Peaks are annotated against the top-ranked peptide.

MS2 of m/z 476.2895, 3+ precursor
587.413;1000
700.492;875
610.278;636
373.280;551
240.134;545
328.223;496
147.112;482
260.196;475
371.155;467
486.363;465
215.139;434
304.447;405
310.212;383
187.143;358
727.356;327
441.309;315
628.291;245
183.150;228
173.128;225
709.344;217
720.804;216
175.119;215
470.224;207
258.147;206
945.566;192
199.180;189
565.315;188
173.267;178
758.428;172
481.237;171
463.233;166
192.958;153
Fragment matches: 147.112 = y(1) +K, 260.196 = y(2) +L, 373.280 = y(3) +L, 187.143 = y(3)^2, 486.363 = y(4) +L, 587.413 = y(5) +T, 700.492 = y(6) +L, 258.147 = b(2) +EK, 628.291 = b(6), 727.356 = b(7) +V, 240.134 = b(2)-H2O, 481.237 = b(5)-H2O, 610.278 = b(6)-H2O, 709.344 = b(7)-H2O, 215.139 = internal LT, 310.212 = internal LTL-H2O, 328.223 = internal LTL, 371.155 = internal PGSE, 441.309 = internal LTLL, 470.224 = internal PGSEV
Hits: {"EKPGSEVLTLLLK": "99%"}
Elemental formula: C65H115N15O20; Theoretical neutral mass: 1425.8443 Da; Error: +1.7 ppm; Bonds covered: 8 of 12; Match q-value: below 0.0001; Protein: Telomere-associated protein RIF1 (RIF1, Q5UIP0); Residues whose order the peaks leave open: E1-K2, P3-E6

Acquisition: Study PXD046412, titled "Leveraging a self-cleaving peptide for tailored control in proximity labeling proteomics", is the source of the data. The sample is from Homo sapiens. Conditions of this sample: material: cells; extract: streptavidin pull-down of biotinylated proteins. The protease used was trypsin. Mass spectrometer: Q Exactive HF. Where isotope peaks gave a fragment's charge, it was converted to its singly charged m/z.